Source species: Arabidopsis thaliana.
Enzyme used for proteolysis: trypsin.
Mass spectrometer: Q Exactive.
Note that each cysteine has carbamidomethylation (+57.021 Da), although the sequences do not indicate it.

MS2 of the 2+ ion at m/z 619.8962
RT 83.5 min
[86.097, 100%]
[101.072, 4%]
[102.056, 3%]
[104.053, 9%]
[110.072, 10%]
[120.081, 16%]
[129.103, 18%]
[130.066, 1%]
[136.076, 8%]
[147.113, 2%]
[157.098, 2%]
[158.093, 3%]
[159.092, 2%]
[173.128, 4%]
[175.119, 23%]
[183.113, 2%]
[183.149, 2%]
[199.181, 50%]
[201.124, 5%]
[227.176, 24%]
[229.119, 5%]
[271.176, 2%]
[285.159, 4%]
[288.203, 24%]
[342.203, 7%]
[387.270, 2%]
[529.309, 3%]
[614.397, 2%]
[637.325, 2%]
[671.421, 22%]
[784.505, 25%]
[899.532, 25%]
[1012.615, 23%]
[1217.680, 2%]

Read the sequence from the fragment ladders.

The uncharged mass of the precursor at m/z 619.8962 (2+) is 1237.778 Da.

y series (read from the C-terminus; start 19.018, water plus a proton):
y1 175.119: +156.101 = R
y2 288.203: +113.084 = L/I
y3 387.270: +99.067 = V
y5 614.397: +227.127 = a mass that would fit A + R, or L/I + N, or Q + V
y6 671.421: +57.024 = G
y7 784.505: +113.084 = L/I
y8 899.532: +115.027 = D
y9 1012.615: +113.083 = L/I
MH+ - last y ion: 226.17 = maybe L/I + L/I

Result: <gap 226.17>LDLG<gap 227.127>VLR, incomplete where a mass is shown. Any L could be I.

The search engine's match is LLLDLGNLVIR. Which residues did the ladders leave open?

226.17: LL, 226.168 by calculation
227.127: NL, 227.127 by calculation
The peptide's calculated mass is 1237.776 Da.

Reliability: 0.99
Annotated peaks:
86.097	imm. L/I
158.093	y1-NH3
175.119	y1
199.181	a2
201.124	internal LD-CO
227.176	b2
229.119	internal LD
271.176	y2-NH3
288.203	y2
342.203	internal LLD
387.270	y3
614.397	y5
671.421	y6
784.505	y7
899.532	y8
1012.615	y9